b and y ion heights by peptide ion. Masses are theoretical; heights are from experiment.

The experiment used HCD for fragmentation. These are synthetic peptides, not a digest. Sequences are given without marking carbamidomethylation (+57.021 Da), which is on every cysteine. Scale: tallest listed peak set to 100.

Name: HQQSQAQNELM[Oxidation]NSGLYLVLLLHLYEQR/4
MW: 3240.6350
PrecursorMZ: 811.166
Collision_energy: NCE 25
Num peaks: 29
305.141 9 b5 2+
340.659 22 b6 2+
461.710 26 b8 2+
526.231 96 b9 2+
582.773 13 b10 2+
609.274 26 b5
656.291 9 b11 2+
680.311 30 b6
693.375 9 y17 3+
708.367 4 y5
731.070 26 y18 3+
756.828 13 b13 2+
780.451 17 y12 2+
808.370 43 b7
812.098 22 y20 3+
836.993 9 y13 2+
845.426 13 y6
865.504 57 y14 2+
878.463 9 y22 3+
909.020 35 y15 2+
922.413 17 b8
958.510 13 y7
966.041 65 y16 2+
1039.559 100 y17 2+
1051.455 30 b9
1096.101 61 y18 2+
1160.622 13 y19 2+
1164.539 13 b10
1217.644 17 y20 2+

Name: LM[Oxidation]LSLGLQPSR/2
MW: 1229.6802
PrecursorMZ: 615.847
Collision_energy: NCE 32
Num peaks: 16
175.119 10 y1
261.127 79 b2
329.188 2 y6 2+
359.204 40 y3
374.211 15 b3
461.243 9 b4
487.262 15 y4
559.305 2 y10 2+
574.327 1 b5
600.346 10 y5
631.348 2 b6
657.368 68 y6
770.452 35 y7
857.484 68 y8
970.568 100 y9
1117.603 2 y10

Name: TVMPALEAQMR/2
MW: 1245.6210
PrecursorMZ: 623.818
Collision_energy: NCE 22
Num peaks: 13
201.123 48 b2
332.164 22 b3
434.218 1 y3
458.239 82 y8 2+
500.254 2 b5
505.255 4 y4
523.760 100 y9 2+
613.338 2 b6
634.298 8 y5
747.382 6 y6
818.419 5 y7
915.472 96 y8
1046.512 24 y9

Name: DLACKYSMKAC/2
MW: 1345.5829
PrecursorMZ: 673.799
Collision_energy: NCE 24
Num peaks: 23
179.048 61 y1
229.118 44 b2
250.086 61 y2
300.155 25 b3
378.181 22 y3
460.186 14 b4
509.221 9 y4
524.225 37 y8 2+
549.260 12 b9 2+
559.743 77 y9 2+
584.778 100 b10 2+
588.281 4 b5
596.253 23 y5
616.285 60 y10 2+
751.344 16 b6
759.316 37 y6
838.376 8 b7
887.411 22 y7
969.417 23 b8
1047.442 16 y8
1097.512 25 b9
1118.479 18 y9
1168.549 18 b10

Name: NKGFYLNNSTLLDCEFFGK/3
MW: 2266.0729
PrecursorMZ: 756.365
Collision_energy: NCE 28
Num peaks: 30
147.113 8 y1
204.134 27 y2
243.145 9 b2
300.167 3 b3
351.203 33 y3
394.176 4 y6 2+
419.216 2 b7 2+
447.235 15 b4
476.238 8 b8 2+
498.271 19 y4
508.231 7 y8 2+
519.754 9 b9 2+
564.773 5 y9 2+
570.278 4 b10 2+
610.298 20 b5
626.820 3 b11 2+
627.314 13 y5
723.382 23 b6
787.344 34 y6
837.425 17 b7
902.371 100 y7
951.468 13 b8
1015.455 93 y8
1038.500 5 b9
1128.539 45 y9
1139.548 17 b10
1229.587 27 y10
1252.632 14 b11
1316.619 7 y11
1365.716 3 b12

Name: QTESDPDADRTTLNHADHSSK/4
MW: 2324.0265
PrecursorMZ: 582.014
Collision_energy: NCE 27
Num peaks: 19
147.113 3 y1
230.114 3 b2
391.183 3 y7 2+
458.236 5 y4
518.254 8 y14 3+
556.596 3 y15 3+
573.263 29 y5
588.947 100 y16 3+
627.289 13 y17 3+
644.300 6 y6
656.300 35 y18 3+
683.845 1 y12 2+
699.314 11 y19 3+
726.981 3 b20 3+
732.997 4 y20 3+
776.877 1 y14 2+
834.390 1 y15 2+
882.917 8 y16 2+
983.946 1 y18 2+

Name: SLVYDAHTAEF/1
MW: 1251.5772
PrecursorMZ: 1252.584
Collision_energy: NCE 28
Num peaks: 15
201.123 7 b2
295.129 4 y2
300.192 11 b3
467.214 4 y4
578.282 9 b5
604.273 78 y5
649.319 21 b6
675.310 40 y6
786.378 82 b7
790.337 16 y7
887.426 100 b8
953.400 20 y8
958.463 50 b9
1052.468 9 y9
1087.505 90 b10

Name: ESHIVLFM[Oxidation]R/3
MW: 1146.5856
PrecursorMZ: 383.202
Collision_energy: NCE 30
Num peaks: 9
175.119 26 y1
235.115 14 y3 2+
322.154 43 y2
354.141 47 b3
467.225 29 b4
469.223 100 y3
566.293 21 b5
582.307 30 y4
679.377 6 b6